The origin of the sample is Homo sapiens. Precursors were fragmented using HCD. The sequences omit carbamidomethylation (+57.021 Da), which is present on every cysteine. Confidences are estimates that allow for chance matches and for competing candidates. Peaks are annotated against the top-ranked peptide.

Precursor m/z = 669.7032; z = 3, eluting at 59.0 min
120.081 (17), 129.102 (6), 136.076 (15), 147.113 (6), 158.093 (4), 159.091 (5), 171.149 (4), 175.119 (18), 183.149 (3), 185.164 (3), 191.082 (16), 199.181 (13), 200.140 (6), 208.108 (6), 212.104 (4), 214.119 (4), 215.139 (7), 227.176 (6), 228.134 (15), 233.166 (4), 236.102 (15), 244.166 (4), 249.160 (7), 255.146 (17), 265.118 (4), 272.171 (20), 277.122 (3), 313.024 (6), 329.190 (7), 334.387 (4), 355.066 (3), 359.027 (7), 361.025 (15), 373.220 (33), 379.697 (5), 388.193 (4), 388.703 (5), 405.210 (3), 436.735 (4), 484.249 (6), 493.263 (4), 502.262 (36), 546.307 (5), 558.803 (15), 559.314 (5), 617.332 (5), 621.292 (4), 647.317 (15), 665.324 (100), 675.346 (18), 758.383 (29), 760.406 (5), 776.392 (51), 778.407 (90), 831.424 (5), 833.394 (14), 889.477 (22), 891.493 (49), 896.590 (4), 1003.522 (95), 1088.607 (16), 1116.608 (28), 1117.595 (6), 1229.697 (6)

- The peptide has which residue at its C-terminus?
  That is arginine (R).

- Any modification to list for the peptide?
  No modification to report.

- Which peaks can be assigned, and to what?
  175.119 = y1 +R; 272.171 = y2 +P; 373.220 = y3 +T; 502.262 = y4 +E; 665.324 = y5 +Y; 778.407 = y6 +I; 891.493 = y7 +L; 546.307 = b4; 675.346 = b5 +E; 776.392 = b6 +T; 388.703 = b6++; 889.477 = b7 +L; 1003.522 = b8 +N; 1116.608 = b9 +I; 558.803 = b9++; 1229.697 = b10 +L; 158.093 = y1-NH3; 255.146 = y2-NH3; 484.249 = y4-H2O; 647.317 = y5-H2O; 760.406 = y6-H2O; 758.383 = b6-H2O; 379.697 = b6-H2O++; 436.735 = b7-NH3++; 493.263 = b8-H2O++; 1088.607 = a9; 199.181 = internal IL-CO; 200.140 = internal LN-CO; 215.139 = internal TL; 227.176 = internal IL; 228.134 = internal LN; 120.081 = Imm-F; 136.076 = Imm-Y

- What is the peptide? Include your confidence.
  {"RIFEETLNILIYETPR": "secure"}

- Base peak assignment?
  The signal at m/z 665.324 is annotated y5: the last 5 residues (YETPR), charge 1+.

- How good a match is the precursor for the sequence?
  Calculation gives m/z 669.7018, hence an error of +2.0 ppm.